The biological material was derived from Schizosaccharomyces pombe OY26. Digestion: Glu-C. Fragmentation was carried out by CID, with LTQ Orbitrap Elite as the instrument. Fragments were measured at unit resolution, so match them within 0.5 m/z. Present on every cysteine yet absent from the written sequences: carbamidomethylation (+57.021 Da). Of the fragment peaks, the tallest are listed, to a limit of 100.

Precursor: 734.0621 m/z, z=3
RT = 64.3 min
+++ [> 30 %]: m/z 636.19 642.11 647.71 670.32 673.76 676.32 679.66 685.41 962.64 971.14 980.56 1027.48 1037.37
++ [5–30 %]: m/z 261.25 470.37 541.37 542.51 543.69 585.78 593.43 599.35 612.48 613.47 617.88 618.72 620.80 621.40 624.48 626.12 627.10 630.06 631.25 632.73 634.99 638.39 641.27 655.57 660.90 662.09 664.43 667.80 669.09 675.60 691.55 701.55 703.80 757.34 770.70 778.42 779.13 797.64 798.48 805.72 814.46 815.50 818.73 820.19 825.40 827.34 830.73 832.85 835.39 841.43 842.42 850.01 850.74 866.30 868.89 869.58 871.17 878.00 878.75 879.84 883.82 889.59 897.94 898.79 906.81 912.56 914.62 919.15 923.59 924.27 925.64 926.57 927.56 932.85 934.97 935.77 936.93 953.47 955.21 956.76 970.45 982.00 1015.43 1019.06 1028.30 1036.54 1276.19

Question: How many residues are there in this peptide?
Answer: It has 21 residues.

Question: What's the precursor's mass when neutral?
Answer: 2199.164 Da, which is the difference m/z − 1.00728 multiplied by 3.

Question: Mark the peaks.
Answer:
m/z 261.25: y2
m/z 638.39: y12(2+)
m/z 830.73: y16(2+)
m/z 866.30: y17(2+)
m/z 923.59: y18(2+)
m/z 1036.54: y20(2+)
m/z 470.37: b4
m/z 541.37: b5
m/z 612.48: b6
m/z 797.64: b8
m/z 925.64: b9
m/z 542.51: b11(2+)
m/z 634.99: b13(2+)
m/z 778.42: b15(2+)
m/z 878.00: b17(2+)
m/z 585.78: b17(3+)
m/z 934.97: b18(2+)
m/z 970.45: b19(2+)
m/z 647.71: b19(3+)
m/z 1027.48: b20(2+)
m/z 685.41: b20(3+)
m/z 613.47: b6 M+1
m/z 798.48: b8 M+1
m/z 926.57: b9 M+1

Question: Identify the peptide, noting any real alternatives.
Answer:
1. KILDAAGQKGTGKWTAQNALE, very high

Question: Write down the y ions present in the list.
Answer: y2, y12, y16, y17, y18 and y20.